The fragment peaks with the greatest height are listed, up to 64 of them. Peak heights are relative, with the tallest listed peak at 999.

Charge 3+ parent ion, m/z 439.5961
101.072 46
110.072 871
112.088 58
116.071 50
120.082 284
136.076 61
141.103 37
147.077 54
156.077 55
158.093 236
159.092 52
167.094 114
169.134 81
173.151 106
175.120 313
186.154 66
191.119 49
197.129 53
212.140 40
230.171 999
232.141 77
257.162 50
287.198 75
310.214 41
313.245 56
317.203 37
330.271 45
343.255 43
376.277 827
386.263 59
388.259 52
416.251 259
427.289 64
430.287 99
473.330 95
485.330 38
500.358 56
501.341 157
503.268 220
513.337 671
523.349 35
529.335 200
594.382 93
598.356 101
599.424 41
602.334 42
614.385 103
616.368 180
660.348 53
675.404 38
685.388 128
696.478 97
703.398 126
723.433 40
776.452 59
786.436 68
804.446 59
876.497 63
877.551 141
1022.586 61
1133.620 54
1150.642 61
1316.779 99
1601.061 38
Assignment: (+229.16)-WLSSTHK(+229.16)
Reliability: confident
Also possible: nothing close
PTMs: a TMT 6/10/11-plex tag on the N-terminus and a TMT 6/10/11-plex tag on K7
Bond coverage: 6 of 6
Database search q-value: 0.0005
Protein match: Putative phosphoenolpyruvate synthase regulatory protein (H16_A2039, Q0KA32)
Species: Cupriavidus necator
Order taken from the database: none
Ions assigned: 110.072 -> immonium H | 159.092 -> immonium W | 230.171 -> intact tag | 376.277 -> y1+ | 388.259 -> a1+ | 416.251 -> b1+ | 501.341 -> a2+ | 513.337 -> y2+ | 529.335 -> b2+ | 598.356 -> b3-H2O+ | 614.385 -> y3+ | 616.368 -> b3+ | 675.404 -> a4+ | 685.388 -> b4-H2O+ | 703.398 -> b4+ | 776.452 -> a5+ | 786.436 -> b5-H2O+ | 804.446 -> b5+ | 1316.779 -> prec+

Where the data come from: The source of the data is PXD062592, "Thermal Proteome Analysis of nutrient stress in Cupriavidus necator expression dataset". The sample derives from Cupriavidus necator H16. Recorded for this sample: strain: H16; material: cells. The proteins had been digested by trypsin. The mass spectrometer used for acquisition was Q Exactive. Charge deconvolution was applied to those fragments whose charge was readable.